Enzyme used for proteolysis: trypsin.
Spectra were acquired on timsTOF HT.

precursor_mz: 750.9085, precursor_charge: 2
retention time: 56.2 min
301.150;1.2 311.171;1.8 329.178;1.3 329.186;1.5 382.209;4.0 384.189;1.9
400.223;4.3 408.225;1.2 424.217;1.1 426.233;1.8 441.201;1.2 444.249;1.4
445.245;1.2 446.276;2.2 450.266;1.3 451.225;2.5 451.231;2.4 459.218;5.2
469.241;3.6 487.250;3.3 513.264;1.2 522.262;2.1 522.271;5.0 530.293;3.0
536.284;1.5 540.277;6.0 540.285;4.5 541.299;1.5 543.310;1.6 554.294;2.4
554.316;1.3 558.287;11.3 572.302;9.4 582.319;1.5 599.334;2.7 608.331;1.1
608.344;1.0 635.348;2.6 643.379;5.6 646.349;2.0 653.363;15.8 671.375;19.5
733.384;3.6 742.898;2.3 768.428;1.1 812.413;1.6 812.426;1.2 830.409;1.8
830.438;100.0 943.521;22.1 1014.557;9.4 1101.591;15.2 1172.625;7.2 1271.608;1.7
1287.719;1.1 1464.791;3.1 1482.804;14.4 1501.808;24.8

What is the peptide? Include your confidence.
VGATASALPSAESLAR
Match confidence: very strong, 99%

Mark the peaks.
int GATA = 301.150, b4-H2O = 311.171, b4 = 329.178, b5-H2O = 382.209, b5 = 400.223, y4 = 446.276, b6-H2O = 469.241, b6 = 487.250, a7 = 530.293, b7-H2O = 540.277, b7 = 558.287, a8 = 643.379, y6 = 646.349, b8-H2O = 653.363, b8 = 671.375, y7 = 733.384, b9 = 768.428, y8-H2O = 812.426, y8 = 830.438, y9 = 943.521, y10 = 1014.557, y11 = 1101.591, y12 = 1172.625